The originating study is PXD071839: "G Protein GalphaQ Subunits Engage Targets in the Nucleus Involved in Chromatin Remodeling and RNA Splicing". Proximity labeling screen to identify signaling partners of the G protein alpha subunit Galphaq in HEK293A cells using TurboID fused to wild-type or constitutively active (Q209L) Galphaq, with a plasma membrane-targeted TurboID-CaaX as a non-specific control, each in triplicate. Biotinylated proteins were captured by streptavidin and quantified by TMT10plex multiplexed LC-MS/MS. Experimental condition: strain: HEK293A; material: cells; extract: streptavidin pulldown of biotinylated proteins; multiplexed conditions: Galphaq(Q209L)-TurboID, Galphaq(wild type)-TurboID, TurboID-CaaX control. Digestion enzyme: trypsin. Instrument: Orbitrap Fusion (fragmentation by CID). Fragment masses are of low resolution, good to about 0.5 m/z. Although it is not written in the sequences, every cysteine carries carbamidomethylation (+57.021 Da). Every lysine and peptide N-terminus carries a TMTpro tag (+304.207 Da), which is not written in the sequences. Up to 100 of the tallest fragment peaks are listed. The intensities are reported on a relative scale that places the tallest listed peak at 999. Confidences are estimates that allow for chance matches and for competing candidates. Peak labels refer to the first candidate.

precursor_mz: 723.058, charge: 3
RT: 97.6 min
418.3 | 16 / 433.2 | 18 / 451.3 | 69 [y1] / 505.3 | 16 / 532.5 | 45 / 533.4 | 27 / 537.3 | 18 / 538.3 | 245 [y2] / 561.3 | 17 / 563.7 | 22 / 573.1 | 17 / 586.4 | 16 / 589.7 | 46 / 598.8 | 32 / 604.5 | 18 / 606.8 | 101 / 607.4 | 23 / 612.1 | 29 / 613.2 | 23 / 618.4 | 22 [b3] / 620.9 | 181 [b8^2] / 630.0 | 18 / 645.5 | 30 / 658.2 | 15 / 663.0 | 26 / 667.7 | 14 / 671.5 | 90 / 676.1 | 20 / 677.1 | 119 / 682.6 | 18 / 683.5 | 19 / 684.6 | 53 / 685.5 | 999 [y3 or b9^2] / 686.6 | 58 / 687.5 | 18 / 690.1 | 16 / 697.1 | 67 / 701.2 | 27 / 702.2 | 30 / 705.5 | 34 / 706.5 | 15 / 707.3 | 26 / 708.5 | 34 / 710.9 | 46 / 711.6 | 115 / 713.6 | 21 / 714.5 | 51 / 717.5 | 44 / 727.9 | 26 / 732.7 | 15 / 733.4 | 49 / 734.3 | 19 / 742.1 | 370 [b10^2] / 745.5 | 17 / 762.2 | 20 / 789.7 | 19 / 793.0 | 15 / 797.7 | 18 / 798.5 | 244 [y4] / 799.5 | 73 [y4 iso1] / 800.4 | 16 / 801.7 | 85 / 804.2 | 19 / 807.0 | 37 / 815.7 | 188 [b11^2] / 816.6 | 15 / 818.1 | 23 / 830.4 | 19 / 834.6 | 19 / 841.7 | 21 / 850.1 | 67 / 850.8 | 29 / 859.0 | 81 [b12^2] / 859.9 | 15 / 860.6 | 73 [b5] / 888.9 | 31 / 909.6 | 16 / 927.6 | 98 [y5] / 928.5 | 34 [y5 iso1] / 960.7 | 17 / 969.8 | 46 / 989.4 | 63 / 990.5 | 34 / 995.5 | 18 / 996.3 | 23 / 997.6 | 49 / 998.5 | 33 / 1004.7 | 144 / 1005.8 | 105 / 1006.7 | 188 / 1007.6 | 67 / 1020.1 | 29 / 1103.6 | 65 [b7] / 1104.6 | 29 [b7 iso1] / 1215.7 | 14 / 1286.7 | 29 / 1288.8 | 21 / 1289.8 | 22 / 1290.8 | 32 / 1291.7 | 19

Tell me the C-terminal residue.
K = lysine.

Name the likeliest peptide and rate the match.
#1 QQGLEENHELFSK: 99%

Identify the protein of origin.
Isoform 1 of Gamma-adducin (ADD3, Q9UEY8-2), residues 573 to 585.

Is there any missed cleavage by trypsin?
Missed cleavages: none.

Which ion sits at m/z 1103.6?
Ion: b7. m/z: 1103.6. Corresponds to the first 7 residues (QQGLEEN), charge 1+.

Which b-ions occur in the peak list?
b3, b5, b7, b8, b10, b11 and b12.